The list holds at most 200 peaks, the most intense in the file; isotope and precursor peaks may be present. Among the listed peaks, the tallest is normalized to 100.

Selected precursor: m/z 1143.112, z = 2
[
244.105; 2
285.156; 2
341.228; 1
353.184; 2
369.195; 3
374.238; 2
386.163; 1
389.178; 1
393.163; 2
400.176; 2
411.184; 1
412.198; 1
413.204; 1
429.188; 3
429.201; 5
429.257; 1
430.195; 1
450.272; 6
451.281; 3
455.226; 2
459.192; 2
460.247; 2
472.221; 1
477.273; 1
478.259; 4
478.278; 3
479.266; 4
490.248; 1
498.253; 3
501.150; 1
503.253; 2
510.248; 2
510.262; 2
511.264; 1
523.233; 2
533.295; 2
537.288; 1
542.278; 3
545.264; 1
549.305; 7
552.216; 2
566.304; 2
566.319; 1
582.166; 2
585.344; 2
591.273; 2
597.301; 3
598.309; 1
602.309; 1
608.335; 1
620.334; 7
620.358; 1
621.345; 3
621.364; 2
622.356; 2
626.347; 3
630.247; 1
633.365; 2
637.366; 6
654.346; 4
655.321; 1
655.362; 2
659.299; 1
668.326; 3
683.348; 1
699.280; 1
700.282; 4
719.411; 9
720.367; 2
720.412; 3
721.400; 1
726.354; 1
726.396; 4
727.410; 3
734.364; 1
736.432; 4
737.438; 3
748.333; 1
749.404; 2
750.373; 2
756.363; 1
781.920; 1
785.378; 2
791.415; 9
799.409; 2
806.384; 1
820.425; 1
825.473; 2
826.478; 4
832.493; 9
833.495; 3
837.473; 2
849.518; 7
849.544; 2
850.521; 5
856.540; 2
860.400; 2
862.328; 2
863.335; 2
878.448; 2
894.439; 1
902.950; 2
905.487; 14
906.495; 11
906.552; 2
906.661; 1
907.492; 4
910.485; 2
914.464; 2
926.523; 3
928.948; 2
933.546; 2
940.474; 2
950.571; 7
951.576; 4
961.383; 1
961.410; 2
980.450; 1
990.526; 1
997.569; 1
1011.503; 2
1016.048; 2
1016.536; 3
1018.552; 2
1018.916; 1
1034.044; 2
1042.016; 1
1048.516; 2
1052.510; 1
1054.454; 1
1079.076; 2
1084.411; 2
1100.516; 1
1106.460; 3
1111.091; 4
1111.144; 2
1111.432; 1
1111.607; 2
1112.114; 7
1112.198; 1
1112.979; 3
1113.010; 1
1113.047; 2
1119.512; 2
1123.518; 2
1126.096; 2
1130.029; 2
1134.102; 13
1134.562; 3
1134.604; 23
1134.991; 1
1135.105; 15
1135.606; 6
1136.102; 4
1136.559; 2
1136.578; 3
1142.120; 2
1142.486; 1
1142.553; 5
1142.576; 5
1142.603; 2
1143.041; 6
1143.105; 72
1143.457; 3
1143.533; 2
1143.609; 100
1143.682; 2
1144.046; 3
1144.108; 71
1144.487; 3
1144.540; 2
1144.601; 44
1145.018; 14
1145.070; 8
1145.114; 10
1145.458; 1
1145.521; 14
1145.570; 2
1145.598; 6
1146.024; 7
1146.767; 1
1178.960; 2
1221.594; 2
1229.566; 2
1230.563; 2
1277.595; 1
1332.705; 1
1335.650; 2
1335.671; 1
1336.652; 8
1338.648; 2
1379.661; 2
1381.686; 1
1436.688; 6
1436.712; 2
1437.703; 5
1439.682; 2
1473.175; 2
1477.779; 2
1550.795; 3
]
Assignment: QPIGVAAVITPWNFPSAM(ox)ITR
Est. probability: 0.90
Mods: oxidation on M18
Formula: C105H165N27O28S
Bonds covered: 7 of 20
Annotation: {"478.26": "b5-NH3", "549.31": "b6-NH3", "620.33": "b7-NH3", "637.37": "b7", "668.33": "y11(2+)", "719.41": "b8-NH3", "720.41": "b8-NH3 isotope", "727.41": "y7-CH4SO", "736.43": "b8", "737.44": "b8 isotope", "791.42": "y7", "832.49": "b9-NH3", "833.50": "b9-NH3 isotope", "849.52": "b9", "850.52": "b9 isotope", "933.55": "b10-NH3", "950.57": "b10", "951.58": "b10 isotope", "1052.51": "y9", "1079.08": "y20(2+)", "1134.10": "parent-H2O(2+)", "1134.60": "parent-NH3(2+)", "1135.11": "parent-NH3(2+) isotope", "1135.61": "parent-NH3(2+) 2nd isotope", "1136.10": "parent-NH3(2+) 3rd isotope", "1143.11": "parent(2+)", "1143.61": "parent(2+) isotope", "1144.11": "parent(2+) 2nd isotope", "1144.60": "parent(2+) 3rd isotope", "1335.65": "y11", "1436.69": "y12", "1437.70": "y12 isotope", "1477.78": "b14-NH3"}

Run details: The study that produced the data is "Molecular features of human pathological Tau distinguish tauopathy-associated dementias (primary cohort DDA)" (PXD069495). The sample is from Homo sapiens. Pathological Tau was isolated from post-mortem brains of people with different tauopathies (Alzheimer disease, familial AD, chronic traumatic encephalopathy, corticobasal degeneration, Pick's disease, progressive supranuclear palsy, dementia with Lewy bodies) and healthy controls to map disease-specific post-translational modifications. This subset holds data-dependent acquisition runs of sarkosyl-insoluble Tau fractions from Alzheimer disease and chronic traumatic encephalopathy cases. Sample conditions: material: cerebral cortex; clinical group: chronic traumatic encephalopathy; extract: sarkosyl-insoluble fraction. Enzyme used for proteolysis: trypsin. Acquisition was done on timsTOF Pro.